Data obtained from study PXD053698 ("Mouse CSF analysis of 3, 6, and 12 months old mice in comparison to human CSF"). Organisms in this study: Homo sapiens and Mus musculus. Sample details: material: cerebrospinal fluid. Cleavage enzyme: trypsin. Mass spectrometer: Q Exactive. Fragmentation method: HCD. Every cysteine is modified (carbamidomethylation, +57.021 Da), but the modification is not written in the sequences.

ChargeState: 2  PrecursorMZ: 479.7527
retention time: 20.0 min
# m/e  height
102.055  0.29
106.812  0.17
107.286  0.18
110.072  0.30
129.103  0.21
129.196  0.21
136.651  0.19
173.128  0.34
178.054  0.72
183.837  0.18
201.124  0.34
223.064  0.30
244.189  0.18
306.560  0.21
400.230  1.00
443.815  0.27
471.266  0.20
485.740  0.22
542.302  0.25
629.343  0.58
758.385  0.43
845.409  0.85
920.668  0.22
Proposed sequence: ISESAAPGAR (very high)
Modifications: none
Calculated mass: 957.4880 Da
Protein match: Protocadherin gamma-C5 (Pcdhgc5, Q91XW9)
Protein's organism: Mus musculus
Observed mass: 957.491 Da
Assigned peaks:
102.055: Imm-E
173.128: a2+
201.124: b2+
400.230: y4+
471.266: y5+
542.302: y6+
629.343: y7+
758.385: y8+
845.409: y9+